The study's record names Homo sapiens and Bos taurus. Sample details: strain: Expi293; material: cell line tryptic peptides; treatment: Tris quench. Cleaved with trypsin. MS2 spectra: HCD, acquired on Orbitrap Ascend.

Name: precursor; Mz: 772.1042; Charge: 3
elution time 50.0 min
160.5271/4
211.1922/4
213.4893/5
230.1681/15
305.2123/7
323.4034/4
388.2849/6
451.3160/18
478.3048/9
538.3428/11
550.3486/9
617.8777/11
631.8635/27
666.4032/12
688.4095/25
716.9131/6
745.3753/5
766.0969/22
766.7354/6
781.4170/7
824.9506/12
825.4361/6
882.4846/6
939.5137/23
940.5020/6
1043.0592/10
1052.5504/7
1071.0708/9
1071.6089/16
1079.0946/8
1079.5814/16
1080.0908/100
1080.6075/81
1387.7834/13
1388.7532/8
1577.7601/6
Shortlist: {"(tmtpro)-K(tmtpro)AFSGYLGTDQSK(tmtpro)": "near certain, 99%"}
Elemental formula: C86[13C]21H171N19[15N]6O30
Precursor mass error: -10.5 ppm
Backbone bonds with an ion: 9 of 12
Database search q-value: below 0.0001
Protein: S-formylglutathione hydrolase (ESD, P10768)
Protein positions: 186-198
Protein's organism: Homo sapiens
Observed mass: 2313.291 Da
Order taken from the database: K1-F3, S4-G5
What each peak is: y1 = 451.3160; y2 = 538.3428; y3 = 666.4032; y4 = 781.4170; y5 = 882.4846; y6 = 939.5137; b3(2+) = 478.3048; b5(2+) = 550.3486; b6(2+) = 631.8635; b7(2+) = 688.4095; b8(2+) = 716.9131; b10(2+) = 824.9506; y11-NH3(2+) = 745.3753; precursor-H2O(3+) = 766.0969; whole tag = 305.2123